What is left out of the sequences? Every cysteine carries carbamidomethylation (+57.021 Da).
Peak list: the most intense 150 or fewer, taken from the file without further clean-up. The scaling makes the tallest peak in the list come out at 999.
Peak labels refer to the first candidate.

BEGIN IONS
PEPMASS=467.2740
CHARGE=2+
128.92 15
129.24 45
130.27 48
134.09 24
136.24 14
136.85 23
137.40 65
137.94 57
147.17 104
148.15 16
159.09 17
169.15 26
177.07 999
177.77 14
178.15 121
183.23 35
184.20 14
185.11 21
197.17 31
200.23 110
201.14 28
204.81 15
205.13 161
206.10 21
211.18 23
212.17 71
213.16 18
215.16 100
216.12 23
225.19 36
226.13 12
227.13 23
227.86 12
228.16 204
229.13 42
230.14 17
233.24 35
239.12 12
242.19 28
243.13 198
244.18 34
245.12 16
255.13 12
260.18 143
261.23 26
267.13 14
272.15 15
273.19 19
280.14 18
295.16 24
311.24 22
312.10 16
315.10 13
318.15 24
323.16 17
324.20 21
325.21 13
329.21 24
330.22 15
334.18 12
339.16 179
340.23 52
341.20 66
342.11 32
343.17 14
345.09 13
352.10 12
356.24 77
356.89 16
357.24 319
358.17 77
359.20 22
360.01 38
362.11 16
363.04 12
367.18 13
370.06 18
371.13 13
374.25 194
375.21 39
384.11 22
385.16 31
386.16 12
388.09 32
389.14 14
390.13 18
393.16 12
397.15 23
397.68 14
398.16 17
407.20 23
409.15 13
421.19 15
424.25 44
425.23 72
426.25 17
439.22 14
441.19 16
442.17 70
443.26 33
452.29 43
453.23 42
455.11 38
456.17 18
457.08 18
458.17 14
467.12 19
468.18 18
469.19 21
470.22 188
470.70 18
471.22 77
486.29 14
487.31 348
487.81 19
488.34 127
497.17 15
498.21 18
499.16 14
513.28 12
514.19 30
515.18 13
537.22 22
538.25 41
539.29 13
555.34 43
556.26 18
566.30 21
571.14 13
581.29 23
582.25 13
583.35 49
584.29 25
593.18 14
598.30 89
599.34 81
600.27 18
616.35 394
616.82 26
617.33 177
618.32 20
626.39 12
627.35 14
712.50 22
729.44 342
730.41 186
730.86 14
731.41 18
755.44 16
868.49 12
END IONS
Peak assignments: 147.17: y1, 177.07: a2, 205.13: b2, 242.19: y2-H2O, 243.13: y2-NH3, 260.18: y2, 318.15: b3, 357.24: y3-NH3, 358.17: y3-NH3 13C, 374.25: y3, 375.21: y3 13C, 470.22: y4-NH3, 487.31: y4, 598.30: y5-H2O, 616.35: y5, 729.44: y6, 730.41: y6 13C
Best hit: GFLELNIK [very high]
Elemental formula: C44H72N10O12
Calculated monoisotopic mass: 932.5331 Da
Mass error: +0.4 ppm
Share of listed intensity explained: 48%
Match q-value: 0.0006
Protein: glutamate synthase (ferredoxin) (Tery_0466, Q119A1)
Location: 796-803
Neutral mass: 932.533 Da

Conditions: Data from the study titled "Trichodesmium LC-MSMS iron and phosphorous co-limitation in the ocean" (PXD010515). The sample originates from Trichodesmium erythraeum IMS101. Sample details: strain: IMS101. Protease for the digest: trypsin. Acquisition was done on Orbitrap Fusion. Fragment tolerance: 0.5 m/z.